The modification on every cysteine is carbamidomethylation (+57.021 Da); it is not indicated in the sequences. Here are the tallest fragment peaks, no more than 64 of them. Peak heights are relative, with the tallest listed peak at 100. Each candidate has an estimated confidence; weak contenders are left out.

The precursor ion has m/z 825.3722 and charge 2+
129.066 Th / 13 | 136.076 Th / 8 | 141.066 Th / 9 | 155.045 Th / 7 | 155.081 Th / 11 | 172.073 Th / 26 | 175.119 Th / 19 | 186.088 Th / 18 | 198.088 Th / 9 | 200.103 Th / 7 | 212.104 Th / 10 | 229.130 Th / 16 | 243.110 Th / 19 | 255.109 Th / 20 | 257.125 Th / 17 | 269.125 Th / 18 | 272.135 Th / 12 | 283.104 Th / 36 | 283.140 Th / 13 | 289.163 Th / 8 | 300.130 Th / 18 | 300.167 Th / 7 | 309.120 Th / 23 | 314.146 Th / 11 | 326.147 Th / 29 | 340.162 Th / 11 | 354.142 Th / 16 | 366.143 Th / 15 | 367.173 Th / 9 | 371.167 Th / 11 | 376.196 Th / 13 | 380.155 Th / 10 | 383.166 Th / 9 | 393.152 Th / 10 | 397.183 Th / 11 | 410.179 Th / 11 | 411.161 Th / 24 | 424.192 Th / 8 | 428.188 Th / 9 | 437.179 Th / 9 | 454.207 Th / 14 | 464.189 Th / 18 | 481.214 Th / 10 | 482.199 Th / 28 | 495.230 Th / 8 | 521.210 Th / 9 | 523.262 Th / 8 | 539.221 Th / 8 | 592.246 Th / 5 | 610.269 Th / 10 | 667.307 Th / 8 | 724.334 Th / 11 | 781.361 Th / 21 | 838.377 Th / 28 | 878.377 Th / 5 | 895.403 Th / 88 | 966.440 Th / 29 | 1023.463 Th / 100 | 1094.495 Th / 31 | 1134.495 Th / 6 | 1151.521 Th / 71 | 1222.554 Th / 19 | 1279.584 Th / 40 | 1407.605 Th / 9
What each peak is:
175.12: y1 +R
289.16: y2 +N
376.20: y3 +S
523.26: y4 +F
667.31: y6 +GS
724.33: y7 +G
781.36: y8 +G
838.38: y9 +G
895.40: y10 +G
966.44: y11 +A
1023.46: y12 +G
1094.50: y13 +A
1151.52: y14 +G
1222.55: y15 +A
1279.58: y16 +G
172.07: b2 +GN
243.11: b3 +A
300.13: b4 +G
371.17: b5 +A
428.19: b6 +G
272.14: y2-NH3
878.38: y10-NH3
1134.50: y14-NH3
155.05: b2-NH3
283.10: b4-NH3
354.14: b5-NH3
410.18: b6-H2O
411.16: b6-NH3
481.21: b7-H2O
482.20: b7-NH3
539.22: b8-NH3
610.27: b9-NH3
129.07: internal-AG
186.09: internal-NA
200.10: internal-AGA
257.13: internal-AGAG
314.15: internal-NAGA
Assignment: GNAGAGAGAGAGGGGGSFSNR, 0.98
Modifications: none
Calculated mass: 1648.7302 Da
Cleavages seen: 18 of 20
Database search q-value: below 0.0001
Organism: Neurospora crassa
Order not fixed by the main ion series: G1-N2, G16-S17

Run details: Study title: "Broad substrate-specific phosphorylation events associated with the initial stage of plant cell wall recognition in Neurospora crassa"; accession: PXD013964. The sample derives from Neurospora crassa. Experimental condition: strain: FGSC 2489; genotype: wild type; medium: Vogel's salts, pre-grown on 2% sucrose; treatment: cellobiose; dose: 0.5%; time: 2 minute. The protease here was trypsin. Tandem mass spectra were obtained on Q Exactive.